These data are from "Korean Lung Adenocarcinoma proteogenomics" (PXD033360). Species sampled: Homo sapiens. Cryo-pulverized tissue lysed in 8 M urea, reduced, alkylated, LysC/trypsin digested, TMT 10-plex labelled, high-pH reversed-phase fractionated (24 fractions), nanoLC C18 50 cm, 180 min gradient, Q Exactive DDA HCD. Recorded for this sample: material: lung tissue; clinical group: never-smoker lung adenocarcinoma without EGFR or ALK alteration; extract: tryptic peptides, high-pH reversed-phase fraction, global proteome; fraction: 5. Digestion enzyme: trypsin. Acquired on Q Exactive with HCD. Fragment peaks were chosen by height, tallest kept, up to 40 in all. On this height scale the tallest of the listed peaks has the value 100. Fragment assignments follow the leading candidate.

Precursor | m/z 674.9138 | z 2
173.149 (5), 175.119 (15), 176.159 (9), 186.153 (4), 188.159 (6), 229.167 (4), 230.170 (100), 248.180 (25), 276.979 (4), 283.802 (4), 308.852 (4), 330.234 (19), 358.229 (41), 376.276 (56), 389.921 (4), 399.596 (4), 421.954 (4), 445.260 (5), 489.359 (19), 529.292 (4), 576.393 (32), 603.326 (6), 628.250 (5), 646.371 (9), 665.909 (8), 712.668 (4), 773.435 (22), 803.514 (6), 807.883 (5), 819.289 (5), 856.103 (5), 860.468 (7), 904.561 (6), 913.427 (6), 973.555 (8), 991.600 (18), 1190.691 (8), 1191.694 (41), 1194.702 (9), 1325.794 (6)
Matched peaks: 230.170: whole tag | 330.234: a_1 | 358.229: b_1 | 376.276: y_1 | 445.260: b_2 | 489.359: y_2 | 576.393: y_3 | 603.326: b_4 | 665.909: precursor-18(2+) | 773.435: b_6 | 803.514: y_6 | 860.468: b_7 | 904.561: y_7 | 973.555: b_8 | 991.600: y_8
Top candidate: (tmt)-QSTGAVSLK(tmt)
ID confidence: secure
Runners-up: none
Modified residues: a TMT 6/10/11-plex tag on the N-terminus and a TMT 6/10/11-plex tag on K9
Molecular formula: C53[13C]8H107N13[15N]2O18
Calculated mass: 1347.8128 Da
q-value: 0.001
Protein match: CDK5 and ABL1 enzyme substrate 1 (CABLES1, Q8TDN4)
Taxon: Homo sapiens
Observed mass: 1347.813 Da